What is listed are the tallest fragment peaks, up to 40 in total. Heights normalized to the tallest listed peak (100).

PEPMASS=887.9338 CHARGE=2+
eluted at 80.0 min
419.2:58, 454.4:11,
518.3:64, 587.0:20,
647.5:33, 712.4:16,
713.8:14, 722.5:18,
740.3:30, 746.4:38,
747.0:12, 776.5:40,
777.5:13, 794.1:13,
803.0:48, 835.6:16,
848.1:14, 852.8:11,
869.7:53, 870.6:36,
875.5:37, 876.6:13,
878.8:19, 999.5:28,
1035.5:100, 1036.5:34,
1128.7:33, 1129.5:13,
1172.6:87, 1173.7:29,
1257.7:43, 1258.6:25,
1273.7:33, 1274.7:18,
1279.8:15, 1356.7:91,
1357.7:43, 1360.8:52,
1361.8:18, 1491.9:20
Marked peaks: 419.2 is y(3) +PFR; 647.5 is y(5) +EV; 776.5 is y(6) +E; 875.5 is y(7) +V; 1035.5 is y(8) +C(cam); 1172.6 is y(9) +H; 587.0 is y(9)++; 1273.7 is y(10) +T; 1360.8 is y(11) +S; 1491.9 is y(12) +M; 746.4 is y(12)++; 803.0 is y(13)++ +I; 999.5 is b(9); 1128.7 is b(10) +E; 1257.7 is b(11) +E; 1356.7 is b(12) +V; 794.1 is y(13)-H2O++; 722.5 is b(7)-H2O; 712.4 is a(7); 518.3 is y(4) or y(8)++; 878.8 is precursor-H2O++; 777.5 is y(6) isotope; 876.6 is y(7) isotope; 1036.5 is y(8) isotope; 1129.5 is b(10) isotope; 1173.7 is y(9) isotope; 1258.6 is b(11) isotope; 1274.7 is y(10) isotope; 1357.7 is b(12) isotope; 1361.8 is y(11) isotope
Possible peptides: {"GIIMSTHC(cam)VEEVPFR": 0.99}
Modifications: carbamidomethylation on C8
Formula: C77H123N21O23S2
Calculated mass: 1773.8542 Da
Share of listed intensity explained: 84%
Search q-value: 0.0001
Protein match: UPF0302 protein YpiB (ypiB, P54390)
Protein positions: 57-71

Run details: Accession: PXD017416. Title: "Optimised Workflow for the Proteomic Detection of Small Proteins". Origin (species): Bacillus subtilis subsp. subtilis str. 168. Sample conditions: strain: 168 trp+; material: cells; extract: trypsin digest; method: LTQ Orbitrap Elite, CID. Enzymatic digestion was performed using trypsin. Ion dissociation was performed by CID. Fragments were measured at unit resolution, so match them within 0.5 m/z.